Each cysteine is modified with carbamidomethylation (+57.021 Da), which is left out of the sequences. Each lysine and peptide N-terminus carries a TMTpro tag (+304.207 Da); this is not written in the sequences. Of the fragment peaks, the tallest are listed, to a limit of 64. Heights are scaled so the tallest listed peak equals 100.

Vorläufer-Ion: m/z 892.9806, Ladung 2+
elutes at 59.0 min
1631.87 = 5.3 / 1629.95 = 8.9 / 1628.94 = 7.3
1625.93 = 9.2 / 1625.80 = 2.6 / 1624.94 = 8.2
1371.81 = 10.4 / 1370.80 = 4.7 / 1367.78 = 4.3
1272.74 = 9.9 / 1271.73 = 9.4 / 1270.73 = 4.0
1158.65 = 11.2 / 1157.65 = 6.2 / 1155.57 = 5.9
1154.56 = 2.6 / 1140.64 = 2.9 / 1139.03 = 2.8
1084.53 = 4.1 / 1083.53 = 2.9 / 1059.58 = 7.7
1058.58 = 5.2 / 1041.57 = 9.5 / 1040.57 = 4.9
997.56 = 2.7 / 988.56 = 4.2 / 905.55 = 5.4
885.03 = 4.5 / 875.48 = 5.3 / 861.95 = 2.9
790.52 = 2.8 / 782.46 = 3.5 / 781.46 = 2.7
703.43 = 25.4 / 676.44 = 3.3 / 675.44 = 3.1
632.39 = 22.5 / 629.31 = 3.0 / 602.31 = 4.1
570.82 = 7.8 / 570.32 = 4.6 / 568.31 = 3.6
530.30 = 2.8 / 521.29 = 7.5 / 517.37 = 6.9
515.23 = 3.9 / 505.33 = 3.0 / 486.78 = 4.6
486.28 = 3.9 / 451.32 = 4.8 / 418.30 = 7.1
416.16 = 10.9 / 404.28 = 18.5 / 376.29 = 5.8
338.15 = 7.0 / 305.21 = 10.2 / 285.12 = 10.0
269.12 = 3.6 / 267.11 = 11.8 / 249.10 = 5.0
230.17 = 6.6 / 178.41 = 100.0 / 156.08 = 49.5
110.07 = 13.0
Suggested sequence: VLDAPGGGSVLVMEH, probability 99%
Calculated mass: 1783.9463 Da | Matched intensity: 39% | Bonds covered: 10 of 14 | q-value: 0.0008 | Source protein: Ketosamine-3-kinase (FN3KRP, Q9HA64) | Observed mass: 1783.947 Da | Residues whose order the peaks leave open: P5-S9
Marked peaks: 156.08 = y1 | 285.12 = y2 | 416.16 = y3 | 515.23 = y4 | 404.28 = b1 | 517.37 = b2 | 632.39 = b3 | 703.43 = b4 | 1058.58 = b9 | 1157.65 = b10 | 1270.73 = b11 | 267.11 = y2-H2O | 1040.57 = b9-H2O | 376.29 = a1 | 675.44 = a4 | 269.12 = internal-PGGG | 110.07 = H immonium | 305.21 = tag ion

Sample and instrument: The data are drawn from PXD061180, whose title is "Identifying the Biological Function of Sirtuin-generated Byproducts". The sample derives from Homo sapiens. Sample conditions: strain: HCT116; material: cell lysate; extract: soluble fraction after 48-58 °C heat gradient; multiplexed treatments: water control, O-acetyl-ADP-ribose, ADP-ribose, nicotinamide, NAD, AMP (1 mM each). Cleaved with trypsin. Measured on Orbitrap Fusion Lumos (HCD).